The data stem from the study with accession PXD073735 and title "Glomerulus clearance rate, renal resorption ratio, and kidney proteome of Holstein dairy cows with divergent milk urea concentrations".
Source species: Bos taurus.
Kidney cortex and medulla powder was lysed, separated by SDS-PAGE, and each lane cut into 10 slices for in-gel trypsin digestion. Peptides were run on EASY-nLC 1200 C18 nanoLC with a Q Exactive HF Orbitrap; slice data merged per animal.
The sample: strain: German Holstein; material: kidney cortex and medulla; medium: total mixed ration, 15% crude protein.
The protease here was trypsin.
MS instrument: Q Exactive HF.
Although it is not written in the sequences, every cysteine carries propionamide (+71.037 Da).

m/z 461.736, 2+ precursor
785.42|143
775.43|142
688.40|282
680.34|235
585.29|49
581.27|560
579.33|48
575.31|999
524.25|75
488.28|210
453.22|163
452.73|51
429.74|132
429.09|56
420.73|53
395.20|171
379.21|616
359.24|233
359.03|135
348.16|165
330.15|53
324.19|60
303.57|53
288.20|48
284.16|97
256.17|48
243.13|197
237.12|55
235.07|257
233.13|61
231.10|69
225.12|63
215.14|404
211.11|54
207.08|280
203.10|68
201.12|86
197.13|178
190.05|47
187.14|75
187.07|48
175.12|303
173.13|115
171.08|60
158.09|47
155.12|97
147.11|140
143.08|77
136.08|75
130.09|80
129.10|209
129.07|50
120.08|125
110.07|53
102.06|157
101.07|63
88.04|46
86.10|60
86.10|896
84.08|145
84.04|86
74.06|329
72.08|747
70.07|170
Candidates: {"M[Oxidation]SISEALR": "secure"}
PTMs: oxidation on M1
Bond coverage: 7 of 7
Protein match: Epiplakin 1 (EPPK1, A0A3Q1LMV9)
Residues: 1584-1591
Organism: Bos taurus
Neutral mass: 921.457 Da
Residues the ladder does not order: none
Ion assignments: Imm-E-H2O = 84.04, Imm-L/I = 86.10, Imm-E = 102.06, y1-NH3+ = 158.09, b2-CH4SO+ = 171.08, int(SI-CO) = 173.13, y1+ = 175.12, int(SI) = 201.12, a2+ = 207.08, b2+ = 235.07, b3-CH4SO+ = 284.16, y2+ = 288.20, b3-H2O+ = 330.15, b3+ = 348.16, y3+ = 359.24, y7-H2O++ = 379.21, prec-CH4SO++ = 429.74, prec-H2O++ = 452.73, prec-NH3++ = 453.22, y4+ = 488.28, y5+ = 575.31, y6+ = 688.40, y7+ = 775.43